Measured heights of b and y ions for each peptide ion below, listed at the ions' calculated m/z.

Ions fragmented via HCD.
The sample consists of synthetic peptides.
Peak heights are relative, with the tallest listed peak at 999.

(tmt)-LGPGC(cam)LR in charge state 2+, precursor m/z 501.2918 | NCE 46
<peaks>
175.12:999 = y1
288.20:120 = y2
343.25:330 = b1
400.28:659 = b2
448.23:30 = y3
497.33:30 = b3
505.26:50 = y4
554.35:460 = b4
602.31:130 = y5
659.33:290 = y6
714.38:150 = b5
</peaks>

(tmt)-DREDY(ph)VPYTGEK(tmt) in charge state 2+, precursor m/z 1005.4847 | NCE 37
<peaks>
345.20:200 = b1
376.28:689 = y1
501.30:260 = b2
505.32:160 = y2
544.24:30 = b6^2+
562.34:450 = y3
630.34:140 = b3
663.39:330 = y4
745.37:899 = b4
826.45:100 = y5
833.39:430 = y11^2+
923.50:999 = y6
988.40:240 = b5
1022.57:130 = y7
1087.47:170 = b6
1265.60:200 = y8
1347.58:40 = b8
1380.63:40 = y9
1509.67:30 = y10
1634.69:60 = b11
1665.77:30 = y11
</peaks>

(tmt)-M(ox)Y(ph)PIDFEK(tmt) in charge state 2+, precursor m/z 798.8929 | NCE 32
<peaks>
376.28:569 = y1
377.21:200 = b1
505.32:130 = y2
610.79:30 = y7^2+
620.24:190 = b2
652.39:999 = y3
830.37:50 = b4
880.50:40 = y5
945.40:310 = b5
977.55:450 = y6
1092.47:30 = b6
1220.58:130 = y7
1221.51:100 = b7
</peaks>

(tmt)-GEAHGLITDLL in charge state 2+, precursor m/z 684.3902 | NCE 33
<peaks>
245.19:40 = y2
341.18:480 = b5^2+
397.72:619 = b6^2+
416.23:30 = b2
454.26:270 = b7^2+
487.27:40 = b3
504.79:50 = b8^2+
562.30:999 = b9^2+
618.84:100 = b10^2+
624.33:80 = b4
681.35:50 = b5
794.44:70 = b6
907.52:30 = b7
1123.59:10 = b9
</peaks>

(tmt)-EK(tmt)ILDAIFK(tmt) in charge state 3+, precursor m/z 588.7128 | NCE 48
<peaks>
358.74:270 = b2^2+
359.21:210 = b1
376.28:430 = y1
415.28:140 = b3^2+
471.82:80 = b4^2+
523.34:420 = y2
529.34:999 = b5^2+
564.86:150 = b6^2+
621.40:30 = b7^2+
636.43:110 = y3
703.46:20 = y8^2+
707.47:190 = y4
716.47:70 = b2
822.49:70 = y5
829.55:40 = b3
935.58:50 = y6
1057.67:120 = b5
1128.70:30 = b6
</peaks>

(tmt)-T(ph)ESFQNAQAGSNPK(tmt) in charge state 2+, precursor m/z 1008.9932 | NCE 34
<peaks>
376.28:120 = y1
411.18:120 = b1
473.33:999 = y2
501.28:20 = y8^2+
540.23:40 = b2
587.37:140 = y3
627.26:30 = b3
674.40:90 = y4
731.42:270 = y5
774.33:30 = b4
802.46:260 = y6
902.39:70 = b5
930.52:130 = y7
1001.56:200 = y8
1016.43:50 = b6
1087.47:50 = b7
1115.60:80 = y9
1215.52:40 = b8
1243.66:60 = y10
1286.56:30 = b9
1390.73:50 = y11
1477.76:60 = y12
1544.66:30 = b12
1606.80:40 = y13
</peaks>